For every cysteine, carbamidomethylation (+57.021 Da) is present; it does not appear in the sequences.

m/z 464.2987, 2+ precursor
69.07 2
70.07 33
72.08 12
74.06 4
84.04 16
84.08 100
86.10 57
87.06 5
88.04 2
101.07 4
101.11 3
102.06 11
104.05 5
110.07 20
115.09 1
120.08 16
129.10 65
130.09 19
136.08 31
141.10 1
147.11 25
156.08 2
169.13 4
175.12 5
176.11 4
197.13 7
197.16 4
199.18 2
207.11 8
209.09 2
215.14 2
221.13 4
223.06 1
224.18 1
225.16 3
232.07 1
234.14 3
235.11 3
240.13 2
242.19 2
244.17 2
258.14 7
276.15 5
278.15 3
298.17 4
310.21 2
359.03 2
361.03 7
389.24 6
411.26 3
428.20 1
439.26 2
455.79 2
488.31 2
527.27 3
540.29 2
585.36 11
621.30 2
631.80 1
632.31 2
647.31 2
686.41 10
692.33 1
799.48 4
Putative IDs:
1. KLTPVIEK (confidence 0.99)
Mods: none
Calculated mass: 926.5801 Da
Precursor mass error: +3.0 ppm
Intensity explained: 71%
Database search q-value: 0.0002
Protein: ENPP1_3 (MEDL_11298, A0A8S3QI48)
Location: 794-801
Species: Mytilus edulis
Order not fixed by the main ion series: none
Fragment matches: 70.07 immonium P | 72.08 immonium V | 74.06 immonium T | 84.04 immonium E-H2O | 84.08 immonium K-NH3 | 86.10 immonium L/I | 101.11 a1 | 102.06 immonium E | 129.10 y1-H2O | 130.09 y1-NH3 | 147.11 y1 | 224.18 b2-H2O | 225.16 b2-NH3 | 242.19 b2 | 258.14 y2-H2O | 276.15 y2 | 298.17 int TPV | 310.21 int PVI | 389.24 y3 | 411.26 int LTPV | 439.26 int PVIE | 455.79 p-NH3^2 | 488.31 y4 | 585.36 y5 | 686.41 y6 | 799.48 y7

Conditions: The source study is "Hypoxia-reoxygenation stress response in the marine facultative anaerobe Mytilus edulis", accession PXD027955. Derived from Mytilus edulis. Sample details: material: digestive gland mitochondria; extract: phosphoprotein enrichment; treatment: normoxic control. Digestion protease: trypsin. Which instrument? Q Exactive.